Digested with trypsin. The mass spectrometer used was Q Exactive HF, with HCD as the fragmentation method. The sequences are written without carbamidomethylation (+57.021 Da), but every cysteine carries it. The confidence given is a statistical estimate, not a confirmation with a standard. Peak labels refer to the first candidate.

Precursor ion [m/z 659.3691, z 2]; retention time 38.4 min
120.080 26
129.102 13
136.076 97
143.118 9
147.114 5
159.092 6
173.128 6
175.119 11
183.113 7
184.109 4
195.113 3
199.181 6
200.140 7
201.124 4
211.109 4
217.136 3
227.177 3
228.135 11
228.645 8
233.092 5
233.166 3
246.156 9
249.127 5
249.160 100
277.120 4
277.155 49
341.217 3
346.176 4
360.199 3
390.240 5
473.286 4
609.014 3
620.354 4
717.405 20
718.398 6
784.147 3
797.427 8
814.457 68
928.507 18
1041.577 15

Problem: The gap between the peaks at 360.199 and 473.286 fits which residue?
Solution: Between the peaks lies a gap of 113.087, matching leucine or isoleucine (L/I), for which the residue mass is 113.084.

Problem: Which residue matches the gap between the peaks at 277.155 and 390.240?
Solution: The two peaks differ by 113.085; this matches leucine or isoleucine (L/I), residue mass 113.084.

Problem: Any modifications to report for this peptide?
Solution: No reportable modification.

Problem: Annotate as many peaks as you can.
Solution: y1 at 175.119; y2 at 246.156; y3 at 360.199; y4 at 473.286; y5 at 620.354; y6 at 717.405; y7 at 814.457; y8 at 928.507; y9 at 1041.577; b2 at 277.155; b3 at 390.240; y7-NH3 at 797.427; a2 at 249.160; int PP at 195.113; int IL-CO at 199.181; int LN-CO at 200.140; int IL at 227.177; int LN at 228.135; int ILN at 341.217; F immonium at 120.080; Y immonium at 136.076

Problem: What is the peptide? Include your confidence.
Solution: YILNPPFLNAR [0.99]

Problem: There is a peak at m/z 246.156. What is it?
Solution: Assignment for m/z 246.156: y2, i.e. the last 2 residues (AR), charge 1+.

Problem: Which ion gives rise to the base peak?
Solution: m/z 249.160: a2, the first 2 residues (YI), charge 1+, minus CO.

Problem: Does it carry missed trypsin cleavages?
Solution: Count: 0.

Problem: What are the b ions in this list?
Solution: b2 and b3.